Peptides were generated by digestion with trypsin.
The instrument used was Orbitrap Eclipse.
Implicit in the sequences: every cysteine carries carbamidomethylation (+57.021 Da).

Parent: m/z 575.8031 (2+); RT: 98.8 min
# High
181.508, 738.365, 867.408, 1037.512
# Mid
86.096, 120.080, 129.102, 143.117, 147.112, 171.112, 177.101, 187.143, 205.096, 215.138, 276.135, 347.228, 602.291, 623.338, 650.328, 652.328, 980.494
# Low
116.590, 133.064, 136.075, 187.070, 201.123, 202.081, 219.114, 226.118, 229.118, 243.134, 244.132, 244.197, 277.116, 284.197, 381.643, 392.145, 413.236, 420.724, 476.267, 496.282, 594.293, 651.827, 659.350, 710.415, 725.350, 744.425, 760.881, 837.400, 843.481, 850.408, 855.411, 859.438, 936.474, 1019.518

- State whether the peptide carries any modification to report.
  No reportable modification.

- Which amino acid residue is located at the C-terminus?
  The residue is lysine (K).

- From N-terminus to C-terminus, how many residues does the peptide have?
  The peptide has 10 residues.

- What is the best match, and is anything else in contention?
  {"LGLEDFESLK": "very strong, 99%"}

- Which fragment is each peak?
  {"147.112": "y1", "347.228": "y3", "476.267": "y4", "623.338": "y5", "738.365": "y6", "867.408": "y7", "980.494": "y8", "1037.512": "y9", "171.112": "b2", "284.197": "b3", "413.236": "b4", "129.102": "y1-H2O", "143.117": "a2", "201.123": "SL internal", "215.138": "LE-CO internal", "243.134": "LE internal", "277.116": "FE internal", "392.145": "EDF internal", "86.096": "immonium L/I", "120.080": "immonium F"}

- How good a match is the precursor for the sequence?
  The m/z should be 575.8032 in theory, so the error is -0.1 ppm.

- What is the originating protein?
  Serine/threonine-protein kinase 38 (STK38, Q15208), residues 84 to 93.